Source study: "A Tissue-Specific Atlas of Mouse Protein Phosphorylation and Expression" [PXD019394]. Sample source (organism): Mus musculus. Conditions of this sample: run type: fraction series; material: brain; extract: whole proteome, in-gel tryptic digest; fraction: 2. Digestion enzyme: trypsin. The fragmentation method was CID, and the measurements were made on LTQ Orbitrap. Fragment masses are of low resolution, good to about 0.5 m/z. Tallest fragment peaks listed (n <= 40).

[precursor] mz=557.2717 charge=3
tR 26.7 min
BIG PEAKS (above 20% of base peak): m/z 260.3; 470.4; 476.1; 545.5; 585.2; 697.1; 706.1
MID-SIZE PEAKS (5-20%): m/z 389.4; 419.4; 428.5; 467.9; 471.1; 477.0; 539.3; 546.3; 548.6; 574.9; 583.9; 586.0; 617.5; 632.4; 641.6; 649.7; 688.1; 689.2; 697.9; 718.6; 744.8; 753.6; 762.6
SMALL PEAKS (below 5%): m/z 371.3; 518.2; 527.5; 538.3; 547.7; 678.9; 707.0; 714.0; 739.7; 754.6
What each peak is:
260.3,y2 +LK
389.4,y3 +E
617.5,y5 +ID
718.6,y6 +T
585.2,y10^2
476.1,y12^3 +QK
527.5,b9^2
583.9,b10^2 +I
641.6,b11^2 +D
706.1,b12^2 +E
762.6,b13^2 +L
371.3,y3-18
632.4,b11-18^2
697.1,b12-18^2
Candidate: EDQKGQEHTIDELK (confidence 0.99)
Elemental formula: C69H112N20O28
Precursor error: -1.3 ppm
Cleavages seen: 8 of 13
From protein: Microtubule-associated protein 2 (Map2, P20357)
Location: 480-493
Protein's organism: Mus musculus
Measured neutral mass: 1668.793 Da
Order taken from the database: E1-D2, Q3-K4, G5-H8